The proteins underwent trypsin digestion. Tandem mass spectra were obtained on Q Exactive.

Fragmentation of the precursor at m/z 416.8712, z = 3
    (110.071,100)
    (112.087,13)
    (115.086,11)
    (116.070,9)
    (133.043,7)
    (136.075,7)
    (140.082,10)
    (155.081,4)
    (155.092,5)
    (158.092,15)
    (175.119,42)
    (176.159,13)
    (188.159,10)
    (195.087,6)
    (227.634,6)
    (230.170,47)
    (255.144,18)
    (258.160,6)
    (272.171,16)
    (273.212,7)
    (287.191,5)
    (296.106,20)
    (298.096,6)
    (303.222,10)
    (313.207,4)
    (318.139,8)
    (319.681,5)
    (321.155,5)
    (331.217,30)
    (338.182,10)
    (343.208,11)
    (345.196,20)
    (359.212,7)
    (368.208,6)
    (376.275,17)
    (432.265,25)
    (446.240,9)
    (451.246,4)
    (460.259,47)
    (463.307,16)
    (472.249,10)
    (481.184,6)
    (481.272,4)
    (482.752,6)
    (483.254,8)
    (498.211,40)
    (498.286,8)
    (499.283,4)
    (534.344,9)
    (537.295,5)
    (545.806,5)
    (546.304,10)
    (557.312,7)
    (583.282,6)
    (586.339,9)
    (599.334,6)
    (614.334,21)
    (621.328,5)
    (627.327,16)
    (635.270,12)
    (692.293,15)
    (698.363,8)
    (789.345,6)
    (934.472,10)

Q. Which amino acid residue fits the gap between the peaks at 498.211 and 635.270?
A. The distance between the peaks is 137.059, which fits the residue mass of histidine (H), 137.059.

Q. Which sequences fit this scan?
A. (tmt)-TEPGHC(cam)YR [very strong, 99%]

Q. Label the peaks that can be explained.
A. 110.071 Imm-H, 112.087 Imm-R-NH3, 133.043 Imm-C(cam), 136.075 Imm-Y, 155.081 int PG, 158.092 y1-NH3, 175.119 y1, 195.087 int GH, 230.170 tag ion, 298.096 int HC(cam), 303.222 a1, 318.139 y4²⁺, 321.155 y2-NH3, 331.217 b1, 338.182 y2, 432.265 a2, 460.259 b2, 481.184 y3-NH3, 498.211 y3, 557.312 b3, 586.339 a4, 614.334 b4, 635.270 y4, 692.293 y5, 789.345 y6

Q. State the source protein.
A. Probable ATP-dependent RNA helicase DHX37 (DHX37, Q8IY37), residues 675 to 682.

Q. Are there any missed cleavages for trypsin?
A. No missed sites.

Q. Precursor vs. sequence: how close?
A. We calculate m/z 416.8713, so the error is -0.2 ppm.